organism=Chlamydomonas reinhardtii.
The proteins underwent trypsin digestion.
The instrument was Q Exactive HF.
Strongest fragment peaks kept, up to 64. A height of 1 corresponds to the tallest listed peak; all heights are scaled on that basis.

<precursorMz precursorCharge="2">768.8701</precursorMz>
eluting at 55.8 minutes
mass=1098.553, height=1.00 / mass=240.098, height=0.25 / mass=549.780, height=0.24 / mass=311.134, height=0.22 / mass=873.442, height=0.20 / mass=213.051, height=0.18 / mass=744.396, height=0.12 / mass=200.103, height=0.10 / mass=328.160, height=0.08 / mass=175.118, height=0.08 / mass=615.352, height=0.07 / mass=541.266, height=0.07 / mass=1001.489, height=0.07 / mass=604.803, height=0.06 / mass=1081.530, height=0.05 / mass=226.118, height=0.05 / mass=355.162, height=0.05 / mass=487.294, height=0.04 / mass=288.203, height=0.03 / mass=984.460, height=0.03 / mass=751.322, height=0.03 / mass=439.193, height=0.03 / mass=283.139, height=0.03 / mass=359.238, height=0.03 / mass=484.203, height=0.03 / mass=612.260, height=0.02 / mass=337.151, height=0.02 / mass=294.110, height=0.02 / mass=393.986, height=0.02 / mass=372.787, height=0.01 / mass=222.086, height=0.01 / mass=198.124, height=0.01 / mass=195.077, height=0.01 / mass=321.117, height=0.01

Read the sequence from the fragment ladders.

The uncharged mass of the precursor at m/z 768.8701 (2+) is 1535.726 Da.

The y-ion series, read from the C-terminus, with a start of 19.018 (water plus a proton):
y1 175.118: +156.100 = R
y2 288.203: +113.085 = L/I
y3 359.238: +71.035 = A
y4 487.294: +128.056 = Q
y5 615.352: +128.058 = Q
y6 744.396: +129.044 = E
y7 873.442: +129.046 = E
y8 1001.489: +128.047 = Q
y9 1098.553: +97.064 = P
Interval from the last y ion to the full peptide (MH+): 438.18 = a stretch of undetermined residues

b ions in order from the N-terminus, measured from a proton (1.007):
b? 240.098: +239.091 = a stretch of undetermined residues
b? 311.134: +71.036 = A
b? 439.193: +128.059 = Q

Together the steps give [239.091 Da]AQPQEEQQALR, with each open stretch written as its mass. Leu and Ile weigh the same, so both are written L.

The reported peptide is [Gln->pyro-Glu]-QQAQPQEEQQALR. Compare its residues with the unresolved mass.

The gap of 239.091 is [Gln->pyro-Glu]-QQ, calculated 239.091.
The whole peptide comes to 1535.733 Da, against 1535.726 measured.

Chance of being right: 99%
Peak labels: 175.12 [y1] | 198.12 [internal QP-CO] | 200.10 [internal QA] | 222.09 [b2-H2O] | 226.12 [internal QP] | 240.10 [b2] | 283.14 [a3] | 288.20 [y2] | 294.11 [b3-NH3] | 311.13 [b3] | 328.16 [internal QAQ] | 337.15 [internal PQE-H2O] | 355.16 [internal PQE] | 359.24 [y3] | 439.19 [b4] | 484.20 [internal PQEE] | 487.29 [y4] | 541.27 [y9-NH3(2+)] | 549.78 [y9(2+)] | 604.80 [y10-H2O(2+)] | 612.26 [internal PQEEQ] | 615.35 [y5] | 744.40 [y6] | 873.44 [y7] | 984.46 [y8-NH3] | 1001.49 [y8] | 1081.53 [y9-NH3] | 1098.55 [y9]